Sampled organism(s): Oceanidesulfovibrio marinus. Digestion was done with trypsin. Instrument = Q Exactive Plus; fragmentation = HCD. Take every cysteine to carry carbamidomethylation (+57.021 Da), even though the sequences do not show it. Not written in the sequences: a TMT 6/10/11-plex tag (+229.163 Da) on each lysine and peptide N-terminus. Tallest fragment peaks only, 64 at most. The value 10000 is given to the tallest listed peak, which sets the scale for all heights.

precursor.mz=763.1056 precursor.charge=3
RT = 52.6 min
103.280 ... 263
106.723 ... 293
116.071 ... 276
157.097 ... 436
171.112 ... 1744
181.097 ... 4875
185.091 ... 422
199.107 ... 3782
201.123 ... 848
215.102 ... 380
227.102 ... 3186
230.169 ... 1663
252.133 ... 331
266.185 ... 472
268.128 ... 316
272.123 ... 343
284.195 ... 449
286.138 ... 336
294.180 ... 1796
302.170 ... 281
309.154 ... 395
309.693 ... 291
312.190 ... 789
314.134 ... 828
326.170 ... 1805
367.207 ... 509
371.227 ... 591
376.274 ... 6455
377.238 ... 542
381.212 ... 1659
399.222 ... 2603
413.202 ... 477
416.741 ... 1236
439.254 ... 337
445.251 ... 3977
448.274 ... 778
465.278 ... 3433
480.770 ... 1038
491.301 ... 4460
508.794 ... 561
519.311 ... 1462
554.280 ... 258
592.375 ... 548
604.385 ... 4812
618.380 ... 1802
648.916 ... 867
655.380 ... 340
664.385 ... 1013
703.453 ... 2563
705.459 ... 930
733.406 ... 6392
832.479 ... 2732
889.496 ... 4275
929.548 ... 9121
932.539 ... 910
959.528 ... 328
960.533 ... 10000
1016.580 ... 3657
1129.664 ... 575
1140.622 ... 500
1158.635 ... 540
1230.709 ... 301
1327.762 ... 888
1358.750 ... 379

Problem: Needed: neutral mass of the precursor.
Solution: With 1.00728 as the proton mass, (m/z − 1.00728) × 3 = 2286.295 Da.

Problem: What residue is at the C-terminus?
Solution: That is lysine (K).

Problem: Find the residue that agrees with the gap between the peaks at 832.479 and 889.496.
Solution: For a gap of 57.017, the match is glycine (G), with residue mass 57.021.

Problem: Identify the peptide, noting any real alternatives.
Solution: FAAVDVGAPTLSPEVLDK
Conf.: almost certain
Other contenders: nothing close

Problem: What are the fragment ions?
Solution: 376.274 -> y1, 491.301 -> y2, 604.385 -> y3, 703.453 -> y4, 929.548 -> y6, 465.278 -> y6++, 1016.580 -> y7, 508.794 -> y7++, 1129.664 -> y8, 1230.709 -> y9, 1327.762 -> y10, 664.385 -> y10++, 377.238 -> b1, 448.274 -> b2, 519.311 -> b3, 618.380 -> b4, 733.406 -> b5, 832.479 -> b6, 889.496 -> b7, 960.533 -> b8, 1158.635 -> b10, 1358.750 -> b12, 294.180 -> y3-NH3++, 655.380 -> y10-H2O++, 1140.622 -> b10-H2O, 932.539 -> a8, 157.097 -> VG internal, 171.112 -> AV internal, 181.097 -> PT-H2O internal, 185.091 -> SP internal, 199.107 -> PT internal, 201.123 -> LS internal, 215.102 -> VD internal, 227.102 -> PE internal, 272.123 -> DVG internal, 286.138 -> AVD internal, 302.170 -> TLS internal, 312.190 -> PTL internal, 314.134 -> SPE internal, 326.170 -> PEV internal, 399.222 -> PTLS internal, 413.202 -> SPEV internal, 439.254 -> PEVL internal, 554.280 -> PEVLD internal, 230.169 -> intact tag